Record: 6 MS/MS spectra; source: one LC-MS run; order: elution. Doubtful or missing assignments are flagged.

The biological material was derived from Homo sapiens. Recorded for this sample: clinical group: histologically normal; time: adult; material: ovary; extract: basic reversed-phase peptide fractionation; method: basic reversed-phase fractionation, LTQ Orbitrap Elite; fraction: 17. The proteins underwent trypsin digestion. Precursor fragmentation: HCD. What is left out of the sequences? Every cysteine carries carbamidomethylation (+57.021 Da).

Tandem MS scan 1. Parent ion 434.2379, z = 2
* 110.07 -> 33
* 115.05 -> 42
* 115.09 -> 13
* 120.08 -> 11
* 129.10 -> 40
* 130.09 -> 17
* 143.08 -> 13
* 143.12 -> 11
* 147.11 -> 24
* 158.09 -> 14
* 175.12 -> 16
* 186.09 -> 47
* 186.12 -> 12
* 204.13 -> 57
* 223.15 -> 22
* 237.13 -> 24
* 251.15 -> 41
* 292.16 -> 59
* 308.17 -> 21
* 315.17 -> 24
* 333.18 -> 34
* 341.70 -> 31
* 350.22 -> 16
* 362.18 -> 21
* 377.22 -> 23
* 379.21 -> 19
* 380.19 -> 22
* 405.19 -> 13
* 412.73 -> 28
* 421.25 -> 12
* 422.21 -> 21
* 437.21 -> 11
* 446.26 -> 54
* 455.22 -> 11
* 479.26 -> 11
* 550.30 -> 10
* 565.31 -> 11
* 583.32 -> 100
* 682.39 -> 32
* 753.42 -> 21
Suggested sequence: (carb)-AAVHLEGK
Est. probability: 0.99
Mods: carbamylation on the N-terminus | Formula: C37H62N12O12 | Order not shown by the fragments: none
Assignments:
110.07: Imm-H
115.05: b1+
129.10: y1-H2O+
130.09: y1-NH3+
147.11: y1+
158.09: a2+
186.09: b2+
186.12: y2-H2O+
204.13: y2+
223.15: int. HL-CO
237.13: int. VH
251.15: int. HL
292.16: y5++
308.17: int. AVH
315.17: y3-H2O+
333.18: y3+
341.70: y6++
350.22: int. VHL
362.18: int. HLE-H2O
377.22: y7++
380.19: int. HLE
421.25: int. AVHL
422.21: b4+
437.21: int. HLEG
446.26: y4+
479.26: int. VHLE
565.31: y5-H2O+
583.32: y5+
682.39: y6+
753.42: y7+

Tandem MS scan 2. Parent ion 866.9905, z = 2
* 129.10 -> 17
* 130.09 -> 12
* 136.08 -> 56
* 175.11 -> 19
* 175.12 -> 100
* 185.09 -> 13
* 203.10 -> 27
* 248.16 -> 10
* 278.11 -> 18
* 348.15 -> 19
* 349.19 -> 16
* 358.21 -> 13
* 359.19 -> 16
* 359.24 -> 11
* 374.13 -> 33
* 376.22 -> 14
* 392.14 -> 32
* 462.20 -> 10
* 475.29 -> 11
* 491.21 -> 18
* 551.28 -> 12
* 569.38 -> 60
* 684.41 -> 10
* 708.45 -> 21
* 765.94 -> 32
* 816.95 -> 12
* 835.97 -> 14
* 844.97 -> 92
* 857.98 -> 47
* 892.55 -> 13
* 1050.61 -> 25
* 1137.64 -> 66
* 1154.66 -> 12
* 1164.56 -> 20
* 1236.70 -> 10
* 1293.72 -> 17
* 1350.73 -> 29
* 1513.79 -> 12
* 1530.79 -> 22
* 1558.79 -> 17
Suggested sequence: TTYGGVSGTAIRPIALR
Est. probability: 0.90
Mods: none | Formula: C76H129N23O23 | Order not shown by the fragments: G4-R12, P13-I14, A15-L16
Assignments:
136.08: Imm-Y
175.11: a2+
175.12: y1+
185.09: b2-H2O+
203.10: b2+
278.11: int. YGG
348.15: b3-H2O+
359.24: y3+
462.20: b5-H2O+
569.38: y5+
684.41: y14++
708.45: y6-NH3+
765.94: y15++
857.98: precursor-H2O++

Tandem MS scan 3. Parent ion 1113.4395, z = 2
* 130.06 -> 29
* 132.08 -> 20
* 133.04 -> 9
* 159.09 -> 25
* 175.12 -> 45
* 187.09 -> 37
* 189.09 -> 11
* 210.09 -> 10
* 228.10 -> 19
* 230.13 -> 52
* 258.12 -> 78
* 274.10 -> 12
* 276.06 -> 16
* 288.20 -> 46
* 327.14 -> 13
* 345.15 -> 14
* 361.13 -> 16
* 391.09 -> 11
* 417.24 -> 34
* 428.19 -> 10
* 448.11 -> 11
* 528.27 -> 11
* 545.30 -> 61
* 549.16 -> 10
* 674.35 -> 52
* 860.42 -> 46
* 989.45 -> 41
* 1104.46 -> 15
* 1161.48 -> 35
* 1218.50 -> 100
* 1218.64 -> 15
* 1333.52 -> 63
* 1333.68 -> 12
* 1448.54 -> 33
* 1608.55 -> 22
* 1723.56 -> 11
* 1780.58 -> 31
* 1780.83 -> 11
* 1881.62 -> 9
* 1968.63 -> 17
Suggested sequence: AWSTGDCDN(deam)GGDEWEQEIR
Est. probability: 0.90
Mods: deamidation on N9 | Formula: C91H128N26O38S | Order not shown by the fragments: A1-W2, T4-E13
Assignments:
133.04: Imm-C(cam)
159.09: Imm-W
175.12: y1+
189.09: int. ST
230.13: a2+
258.12: b2+
274.10: int. TGD
276.06: int. DC
288.20: y2+
327.14: b3-H2O+
345.15: b3+
361.13: int. STGD
391.09: int. DCD
417.24: y3+
428.19: b4-H2O+
448.11: int. GDCD
528.27: y4-NH3+
545.30: y4+
674.35: y5+
860.42: y6+

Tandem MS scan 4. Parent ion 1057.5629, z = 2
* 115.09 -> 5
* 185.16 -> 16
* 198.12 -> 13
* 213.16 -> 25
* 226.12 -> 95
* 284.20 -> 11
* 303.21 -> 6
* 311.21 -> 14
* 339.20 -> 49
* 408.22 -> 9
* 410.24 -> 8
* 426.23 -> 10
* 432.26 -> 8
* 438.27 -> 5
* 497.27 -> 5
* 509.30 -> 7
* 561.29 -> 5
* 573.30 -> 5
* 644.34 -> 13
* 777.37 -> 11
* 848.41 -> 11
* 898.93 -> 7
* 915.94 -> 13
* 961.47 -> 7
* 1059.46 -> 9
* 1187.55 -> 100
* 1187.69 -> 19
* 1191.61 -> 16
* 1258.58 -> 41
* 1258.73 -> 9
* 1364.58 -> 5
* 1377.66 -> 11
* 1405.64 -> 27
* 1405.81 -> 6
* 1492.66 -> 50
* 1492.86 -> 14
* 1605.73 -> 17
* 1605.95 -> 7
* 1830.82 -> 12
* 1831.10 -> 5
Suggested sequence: VLAPQISFAPEIASEEERK
Est. probability: 0.90
Mods: none | Formula: C94H152N24O31 | Order not shown by the fragments: V1-L2, P4-Q5, I6-I12, S14-E15, R18-K19
Assignments:
185.16: a2+
213.16: b2+
284.20: b3+
303.21: y2+
432.26: y3+
509.30: b5+
561.29: y4+
777.37: y6+
848.41: y7+

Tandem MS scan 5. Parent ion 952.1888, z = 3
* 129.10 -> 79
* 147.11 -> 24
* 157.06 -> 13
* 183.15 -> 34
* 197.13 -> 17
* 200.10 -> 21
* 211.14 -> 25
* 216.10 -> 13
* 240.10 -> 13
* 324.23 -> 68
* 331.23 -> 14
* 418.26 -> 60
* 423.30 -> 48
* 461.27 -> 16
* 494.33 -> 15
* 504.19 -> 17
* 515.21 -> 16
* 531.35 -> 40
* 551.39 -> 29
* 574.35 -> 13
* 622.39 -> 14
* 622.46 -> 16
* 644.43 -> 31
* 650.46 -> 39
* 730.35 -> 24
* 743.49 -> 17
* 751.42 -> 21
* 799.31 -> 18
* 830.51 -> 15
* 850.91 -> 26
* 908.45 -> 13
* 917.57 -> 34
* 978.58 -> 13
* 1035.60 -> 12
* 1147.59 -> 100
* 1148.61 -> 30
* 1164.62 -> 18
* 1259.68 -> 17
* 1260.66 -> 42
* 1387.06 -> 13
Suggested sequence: KVPILVAQEGESSQQ(deam)LNDSSVIISALK
Est. probability: 0.30
Competing matches: KVPILVAQEGESSQ(deam)QLNDSSVIISALK, 0.20; KVPILVAQEGESSQQLN(deam)DSSVIISALK, 0.20; KVPILVAQEGESSQQLNDSSVIISALK via the M+1 peak, 0.15
Assignments (best match):
129.10: y1-H2O+
147.11: y1+
211.14: b2-NH3+
324.23: int. PIL
331.23: y3+
418.26: y4+
423.30: int. VPIL
494.33: int. PILVA
531.35: y5+
551.39: b5+
622.39: int. PILVAQ
644.43: y6+
650.46: b6+
743.49: y7+
917.57: y9+
978.58: b9+
1035.60: b10+

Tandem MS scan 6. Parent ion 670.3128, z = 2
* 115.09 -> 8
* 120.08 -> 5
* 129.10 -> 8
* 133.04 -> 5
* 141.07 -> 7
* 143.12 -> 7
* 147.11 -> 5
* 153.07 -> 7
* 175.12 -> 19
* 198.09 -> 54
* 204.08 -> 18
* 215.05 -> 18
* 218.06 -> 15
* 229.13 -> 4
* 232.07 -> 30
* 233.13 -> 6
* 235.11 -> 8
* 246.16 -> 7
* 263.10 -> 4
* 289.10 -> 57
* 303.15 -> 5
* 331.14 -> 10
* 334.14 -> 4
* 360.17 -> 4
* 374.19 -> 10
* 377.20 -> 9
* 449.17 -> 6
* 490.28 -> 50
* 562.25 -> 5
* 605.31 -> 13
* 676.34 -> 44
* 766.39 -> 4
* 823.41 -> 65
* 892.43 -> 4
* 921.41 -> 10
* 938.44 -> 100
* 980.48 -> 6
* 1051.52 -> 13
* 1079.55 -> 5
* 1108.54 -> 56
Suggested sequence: ACGLN(deam)FADLMAR
Est. probability: 0.99
Mods: deamidation on N5 | Formula: C56H90N16O18S2 | Order not shown by the fragments: A1-C2
Assignments:
120.08: Imm-F
133.04: Imm-C(cam)
175.12: y1+
204.08: a2+
218.06: int. CG
229.13: y2-NH3+
232.07: b2+
235.11: int. N(deam)F-CO
246.16: y2+
263.10: int. N(deam)F
289.10: b3+
331.14: int. CGL
334.14: int. N(deam)FA
360.17: y3-NH3+
377.20: y3+
449.17: int. N(deam)FAD
490.28: y4+
605.31: y5+
676.34: y6+
823.41: y7+
921.41: y8-NH3+
938.44: y8+
1051.52: y9+
1108.54: y10+